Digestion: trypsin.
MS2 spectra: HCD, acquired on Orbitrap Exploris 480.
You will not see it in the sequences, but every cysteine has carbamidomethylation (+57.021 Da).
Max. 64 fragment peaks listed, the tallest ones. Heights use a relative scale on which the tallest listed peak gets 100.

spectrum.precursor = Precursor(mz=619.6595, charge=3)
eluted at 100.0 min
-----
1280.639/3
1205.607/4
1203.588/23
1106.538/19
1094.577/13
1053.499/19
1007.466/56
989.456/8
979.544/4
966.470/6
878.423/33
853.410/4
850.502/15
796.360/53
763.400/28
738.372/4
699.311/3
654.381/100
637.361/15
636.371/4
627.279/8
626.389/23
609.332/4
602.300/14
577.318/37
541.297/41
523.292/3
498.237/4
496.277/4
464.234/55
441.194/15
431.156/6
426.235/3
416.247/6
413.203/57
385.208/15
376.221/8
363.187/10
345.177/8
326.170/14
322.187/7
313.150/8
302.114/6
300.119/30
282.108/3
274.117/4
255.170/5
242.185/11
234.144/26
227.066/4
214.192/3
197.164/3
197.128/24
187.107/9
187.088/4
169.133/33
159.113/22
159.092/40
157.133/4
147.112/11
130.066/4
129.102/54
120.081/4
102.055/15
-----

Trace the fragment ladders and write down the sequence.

Since the precursor at m/z 619.6595 has charge 3+, its neutral mass is 1855.957 Da.

From a start of water plus a proton (19.018), the y ions read from the C-terminal end:
y1 147.112: +128.094 = K
y2 234.144: +87.032 = S
y3 363.187: +129.043 = E
y4 464.234: +101.047 = T
y5 577.318: +113.084 = L/I
y6 763.400: +186.082 = W
y7 878.423: +115.023 = D
y8 1007.466: +129.043 = E
y9 1106.538: +99.072 = V
y10 1203.588: +97.050 = P
What is left from the last y ion to MH+: 653.38 = a gap (residues unknown)

b ladder, starting at 1.007 for a proton, read from the N-terminus:
b2 242.185: +241.178 = a gap that may be K + L/I (this step gives no order)
b? 541.297: +299.112 = a gap (residues unknown)
b? 654.381: +113.084 = L/I
b? 850.502: +196.121 = a gap that may be P + V (this step gives no order)
b? 979.544: +129.042 = E
b? 1094.577: +115.033 = D
b? 1280.639: +186.062 = W

These singly charged ions give only part of the sequence: <241.178><299.112>LPVEDWLTESK. L is written for L/I.

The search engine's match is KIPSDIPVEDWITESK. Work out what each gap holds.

The gap of 241.178 is KI, calculated 241.179.
The gap of 299.112 is PSD, calculated 299.112.
The peptide's calculated mass is 1855.957 Da.

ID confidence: confident
Annotation: y(1) at 147.11, y(2) at 234.14, y(3) at 363.19, y(4) at 464.23, y(5) at 577.32, y(6) at 763.40, y(7) at 878.42, y(8) at 1007.47, y(9) at 1106.54, y(10) at 1203.59, y(10)^2+ at 602.30, b(2) at 242.19, b(5) at 541.30, b(6) at 654.38, b(7)^2+ at 376.22, b(8) at 850.50, b(9) at 979.54, b(10) at 1094.58, b(11) at 1280.64, y(1)-H2O at 129.10, y(3)-H2O at 345.18, y(8)-H2O at 989.46, b(5)-H2O at 523.29, b(6)-H2O at 636.37, b(6)-NH3 at 637.36, a(2) at 214.19, a(6) at 626.39, int(PV-CO) at 169.13, int(PV) at 197.13, int(DW-CO) at 274.12, int(PSD-H2O) at 282.11, int(PSD) at 300.12, int(DW) at 302.11, int(DIP) at 326.17, int(IPSD) at 413.20, int(EDW) at 431.16, int(PVED) at 441.19, int(PVEDW) at 627.28, Imm-E at 102.06, Imm-W at 159.09
Further peaks fit a co-eluting peptide: SVSGLPFDDFR (2+), giving b(2) at 187.11, y(2) at 322.19, y(5) at 699.31, y(6) at 796.36, y(8) at 966.47, y(9) at 1053.50